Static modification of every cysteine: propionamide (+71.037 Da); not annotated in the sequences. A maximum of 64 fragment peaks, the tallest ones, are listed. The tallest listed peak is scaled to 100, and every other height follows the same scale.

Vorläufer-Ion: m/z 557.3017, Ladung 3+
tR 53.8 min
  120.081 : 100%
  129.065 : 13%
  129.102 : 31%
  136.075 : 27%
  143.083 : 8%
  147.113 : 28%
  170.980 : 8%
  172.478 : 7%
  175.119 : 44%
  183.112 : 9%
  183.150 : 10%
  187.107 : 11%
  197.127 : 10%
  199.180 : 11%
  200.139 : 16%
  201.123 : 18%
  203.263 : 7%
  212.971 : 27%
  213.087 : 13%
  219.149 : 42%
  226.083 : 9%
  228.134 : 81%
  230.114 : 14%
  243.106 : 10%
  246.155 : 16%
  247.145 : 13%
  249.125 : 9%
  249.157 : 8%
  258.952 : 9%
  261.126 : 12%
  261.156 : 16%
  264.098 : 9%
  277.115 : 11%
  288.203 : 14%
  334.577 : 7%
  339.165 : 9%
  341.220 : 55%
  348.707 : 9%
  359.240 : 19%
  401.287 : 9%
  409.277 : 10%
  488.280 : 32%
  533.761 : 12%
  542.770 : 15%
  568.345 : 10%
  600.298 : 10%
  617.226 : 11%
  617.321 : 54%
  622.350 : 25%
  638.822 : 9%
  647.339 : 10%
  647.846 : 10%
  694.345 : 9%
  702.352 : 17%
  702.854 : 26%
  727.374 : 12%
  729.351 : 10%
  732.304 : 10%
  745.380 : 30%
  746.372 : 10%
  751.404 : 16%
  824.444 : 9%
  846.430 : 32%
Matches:
  INLLNQQTQEELAR (0.99)
PTMs: none
Molecular formula: C70H120N22O25
Theoretical neutral mass: 1668.8795 Da
Share of listed intensity explained: 37%
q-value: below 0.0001
From protein: Golgin B1 (GOLGB1, A0AAA9SMB5)
Position in protein: 1904-1917
Protein's organism: Bos taurus
Residues whose order the peaks leave open: I1-N2, L4-N5
What each peak is:
* 175.12 = y1
* 200.14 = a2
* 228.13 = b2
* 246.16 = y2
* 341.22 = b3
* 359.24 = y3
* 488.28 = y4
* 542.77 = y9-H2O++
* 568.35 = b5
* 600.30 = y5-NH3
* 617.32 = y5
* 727.37 = y6-H2O
* 745.38 = y6
* 846.43 = y7

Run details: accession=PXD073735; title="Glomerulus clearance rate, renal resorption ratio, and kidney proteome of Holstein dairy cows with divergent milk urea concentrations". The sample material stems from Bos taurus. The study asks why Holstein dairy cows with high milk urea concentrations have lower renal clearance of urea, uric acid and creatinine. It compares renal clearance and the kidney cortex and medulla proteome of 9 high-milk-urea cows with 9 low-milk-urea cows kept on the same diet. The peptides come from proteins digested with trypsin. For these measurements the instrument was Q Exactive HF.